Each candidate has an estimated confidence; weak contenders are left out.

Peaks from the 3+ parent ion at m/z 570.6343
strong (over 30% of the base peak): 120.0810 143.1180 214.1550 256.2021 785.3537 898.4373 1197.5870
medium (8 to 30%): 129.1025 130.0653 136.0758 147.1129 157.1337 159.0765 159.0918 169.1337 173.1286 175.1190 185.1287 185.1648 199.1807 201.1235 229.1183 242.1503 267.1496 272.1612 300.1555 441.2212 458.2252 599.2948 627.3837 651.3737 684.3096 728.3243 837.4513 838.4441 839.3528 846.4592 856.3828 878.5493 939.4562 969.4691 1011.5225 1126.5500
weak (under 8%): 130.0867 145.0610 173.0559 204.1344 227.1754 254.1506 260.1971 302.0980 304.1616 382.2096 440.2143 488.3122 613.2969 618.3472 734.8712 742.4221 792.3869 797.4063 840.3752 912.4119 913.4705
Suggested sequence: [Carbamidomethyl]-ALSAIADLLTNEHER - toss-up, 55%
Peak identities: y1 175.1190; a2 214.1550; b2 242.1503; int LSA-H2O 254.1506; int LSA 272.1612; int IAD 300.1555; y2 304.1616; b4-H2O 382.2096; y3 441.2212; int LTNE 458.2252; y10(2+) 599.2948; y5 684.3096; y13(2+) 734.8712; y6 785.3537; y7 898.4373; y8 1011.5225; y9 1126.5500; y10 1197.5870

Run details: The specimen is from Homo sapiens. Whole cell lysates pulled down with anti-Flag affinity gel; eluates run on SDS-PAGE, Coomassie-stained, all bands excised and in-gel digested; LC-MS/MS on Q Exactive HF; proteins searched against human UniProt at 1% FDR. The sample: material: cells; extract: anti-Flag immunoprecipitation. Cleavage enzyme: trypsin. Tandem mass spectra were obtained on Q Exactive HF by means of HCD fragmentation.